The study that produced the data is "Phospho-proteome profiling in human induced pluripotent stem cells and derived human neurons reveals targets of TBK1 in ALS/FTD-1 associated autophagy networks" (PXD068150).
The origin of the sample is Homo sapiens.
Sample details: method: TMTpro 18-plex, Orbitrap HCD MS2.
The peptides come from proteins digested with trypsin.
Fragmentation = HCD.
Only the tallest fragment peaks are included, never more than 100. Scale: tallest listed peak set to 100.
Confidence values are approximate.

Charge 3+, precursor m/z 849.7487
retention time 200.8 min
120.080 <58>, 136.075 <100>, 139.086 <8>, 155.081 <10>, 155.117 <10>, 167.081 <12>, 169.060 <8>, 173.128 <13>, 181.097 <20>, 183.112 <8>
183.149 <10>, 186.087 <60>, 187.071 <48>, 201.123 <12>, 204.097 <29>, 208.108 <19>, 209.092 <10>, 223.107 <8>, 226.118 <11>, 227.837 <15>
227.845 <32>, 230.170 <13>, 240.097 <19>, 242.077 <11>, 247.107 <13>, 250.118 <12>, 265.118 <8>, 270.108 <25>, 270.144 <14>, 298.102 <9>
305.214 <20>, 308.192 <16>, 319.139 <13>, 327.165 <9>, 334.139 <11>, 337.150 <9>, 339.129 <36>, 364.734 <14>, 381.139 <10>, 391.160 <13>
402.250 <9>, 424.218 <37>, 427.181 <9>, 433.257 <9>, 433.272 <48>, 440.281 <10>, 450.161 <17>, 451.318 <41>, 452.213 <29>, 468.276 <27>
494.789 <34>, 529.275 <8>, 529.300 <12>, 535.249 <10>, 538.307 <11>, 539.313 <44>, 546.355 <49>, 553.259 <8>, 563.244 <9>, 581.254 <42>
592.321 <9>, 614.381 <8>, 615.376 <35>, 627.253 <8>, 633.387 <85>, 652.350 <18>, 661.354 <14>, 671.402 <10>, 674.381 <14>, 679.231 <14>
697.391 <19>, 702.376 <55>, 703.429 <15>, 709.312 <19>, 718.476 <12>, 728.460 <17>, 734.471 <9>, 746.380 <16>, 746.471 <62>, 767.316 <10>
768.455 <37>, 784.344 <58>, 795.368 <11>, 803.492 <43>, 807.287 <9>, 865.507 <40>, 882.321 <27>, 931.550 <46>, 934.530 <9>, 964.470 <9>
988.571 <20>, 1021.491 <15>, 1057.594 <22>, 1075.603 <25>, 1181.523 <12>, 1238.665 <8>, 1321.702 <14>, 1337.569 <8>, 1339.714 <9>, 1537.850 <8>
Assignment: [+304.2071]-QLSLGQGSYTVVQPGDS[+79.9663]LEQG
ID confidence: 99%
Modified residues: a TMTpro tag on the N-terminus and phosphorylation on S17
Formula: C100[13C]7H173N26[15N]2O41P
Error: +0.6 ppm
Explained intensity: 42%
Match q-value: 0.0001
Species: Homo sapiens
Neutral mass: 2546.224 Da
Order not fixed by the main ion series: P14-E19, Q20-G21
Peak annotations: immonium Y at 136.075, b3 at 633.387, b4 at 746.471, y2-H2O at 186.087, y8-H3PO4 at 784.344, b2 at 546.355, y2-NH3 at 187.071, b1 at 433.272, b6 at 931.550, b5 at 803.492, b3-H2O at 615.376, y2 at 204.097, y8 at 882.321, b8 at 1075.603, internal PGD at 270.108, b8-H2O at 1057.594, b7 at 988.571, whole tag at 305.214, b4-H2O at 728.460, internal PGDS[+79.9663]LE at 679.231, b10-H2O at 1321.702, a4 at 718.476, b10 at 1339.714, b9 at 1238.665, b12 at 1537.850